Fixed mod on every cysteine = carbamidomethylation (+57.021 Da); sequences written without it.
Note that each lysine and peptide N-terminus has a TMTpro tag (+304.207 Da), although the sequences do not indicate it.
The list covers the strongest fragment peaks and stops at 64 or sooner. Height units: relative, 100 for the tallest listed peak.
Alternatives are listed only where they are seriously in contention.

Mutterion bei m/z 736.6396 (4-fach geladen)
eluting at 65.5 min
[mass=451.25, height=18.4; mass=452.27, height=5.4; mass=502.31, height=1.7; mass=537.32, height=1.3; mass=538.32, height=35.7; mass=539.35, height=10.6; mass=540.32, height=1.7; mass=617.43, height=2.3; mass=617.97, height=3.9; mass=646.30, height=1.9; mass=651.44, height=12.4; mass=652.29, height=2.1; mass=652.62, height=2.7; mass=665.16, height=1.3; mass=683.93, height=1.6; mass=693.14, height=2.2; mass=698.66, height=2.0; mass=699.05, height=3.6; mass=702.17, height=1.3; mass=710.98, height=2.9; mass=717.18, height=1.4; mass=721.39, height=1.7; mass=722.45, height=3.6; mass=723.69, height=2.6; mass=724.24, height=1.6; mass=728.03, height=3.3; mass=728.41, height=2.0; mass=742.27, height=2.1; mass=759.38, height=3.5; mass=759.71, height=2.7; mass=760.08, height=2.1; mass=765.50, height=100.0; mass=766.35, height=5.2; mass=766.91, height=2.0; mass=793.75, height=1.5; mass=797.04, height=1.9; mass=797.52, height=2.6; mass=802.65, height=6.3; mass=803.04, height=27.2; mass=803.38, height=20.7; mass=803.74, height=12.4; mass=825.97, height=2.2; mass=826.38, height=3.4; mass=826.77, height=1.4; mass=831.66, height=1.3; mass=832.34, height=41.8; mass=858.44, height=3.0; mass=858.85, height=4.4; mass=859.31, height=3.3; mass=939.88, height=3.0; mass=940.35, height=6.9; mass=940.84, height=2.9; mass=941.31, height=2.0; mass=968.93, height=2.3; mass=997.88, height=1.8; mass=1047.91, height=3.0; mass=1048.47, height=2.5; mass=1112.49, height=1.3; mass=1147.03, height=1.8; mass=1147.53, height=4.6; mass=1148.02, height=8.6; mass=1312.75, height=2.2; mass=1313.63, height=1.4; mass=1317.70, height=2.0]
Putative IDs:
  YTGDTPHPSEVNLYGGTQAISK (confidence 90%)
PTMs: only the fixed ones
Formula: C118[13C]14H205N29[15N]4O42
Share of listed intensity explained: 22%
Bond coverage: 6 of 21
Protein: D-glycerate 2-kinase (KY5_1623c, A0A291Q4H6)
Position in protein: 241-262
Peaks accounted for: 451.25 = y1+; 538.32 = y2+; 651.44 = y3+; 722.45 = y4+; 858.44 = b13++; 939.88 = b14++; 452.27 = y1+ 13C; 539.35 = y2+ 13C; 652.29 = y3+ 13C

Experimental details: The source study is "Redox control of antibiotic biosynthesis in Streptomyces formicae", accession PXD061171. The analysed material came from Streptomyces formicae. Experimental condition: material: whole-cell biomass; medium: SFM agar; time: 5 days growth. Peptides were generated by digestion with trypsin. The instrument in this experiment was Orbitrap Eclipse; ions were fragmented by CID. Fragment tolerance: 0.5 m/z.